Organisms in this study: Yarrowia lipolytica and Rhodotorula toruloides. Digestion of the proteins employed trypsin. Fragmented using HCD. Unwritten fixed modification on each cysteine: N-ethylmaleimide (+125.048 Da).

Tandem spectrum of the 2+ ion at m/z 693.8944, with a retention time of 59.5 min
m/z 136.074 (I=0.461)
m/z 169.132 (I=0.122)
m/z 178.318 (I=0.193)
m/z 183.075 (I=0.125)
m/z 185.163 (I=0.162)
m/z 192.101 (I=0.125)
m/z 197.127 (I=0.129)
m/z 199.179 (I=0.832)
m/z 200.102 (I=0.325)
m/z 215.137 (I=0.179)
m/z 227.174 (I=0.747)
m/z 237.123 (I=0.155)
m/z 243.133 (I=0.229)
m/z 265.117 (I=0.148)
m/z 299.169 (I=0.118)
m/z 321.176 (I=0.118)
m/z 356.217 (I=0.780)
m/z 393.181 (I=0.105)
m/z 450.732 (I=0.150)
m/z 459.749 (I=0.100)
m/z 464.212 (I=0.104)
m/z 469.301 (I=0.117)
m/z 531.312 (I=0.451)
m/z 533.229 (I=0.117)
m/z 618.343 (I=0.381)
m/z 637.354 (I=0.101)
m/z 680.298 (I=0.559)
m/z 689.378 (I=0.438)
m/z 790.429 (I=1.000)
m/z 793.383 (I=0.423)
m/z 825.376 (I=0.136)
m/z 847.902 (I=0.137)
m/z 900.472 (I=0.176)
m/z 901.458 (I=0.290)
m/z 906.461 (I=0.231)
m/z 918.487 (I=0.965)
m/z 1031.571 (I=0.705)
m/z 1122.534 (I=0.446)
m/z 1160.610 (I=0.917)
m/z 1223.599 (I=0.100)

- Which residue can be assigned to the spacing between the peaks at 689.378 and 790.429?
  Observed 101.051, residue mass 101.048, matched to threonine (T).

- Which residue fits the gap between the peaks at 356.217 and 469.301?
  They sit 113.084 apart, and that matches leucine or isoleucine (L/I) (residue mass 113.084).

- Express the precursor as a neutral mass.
  Evaluating 2 × (m/z − 1.00728) gives 1385.774 Da.

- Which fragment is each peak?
  y(3) +SSK	321.176
y(5) +PL	531.312
y(6) +S	618.343
y(7) +A	689.378
y(8) +T	790.429
y(9) +Q	918.487
y(9)^2	459.749
y(10) +I	1031.571
y(11) +E	1160.610
y(12)^2 +L	637.354
b(2) +IL	227.174
b(3) +E	356.217
b(4) +I	469.301
y(9)-H2O	900.472
y(9)-NH3	901.458
a(2)	199.179
int LE-CO	215.137
int LE	243.133

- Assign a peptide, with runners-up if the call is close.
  {"ILEIQTASPLSSK": 0.99}
Probably mixed in: YTSELIFADDGR, 2+, precursor 693.83. Ions: b(2) 265.117, y(5) 533.229, y(6) 680.298, y(7) 793.383, y(8) 906.461, y(10) 1122.534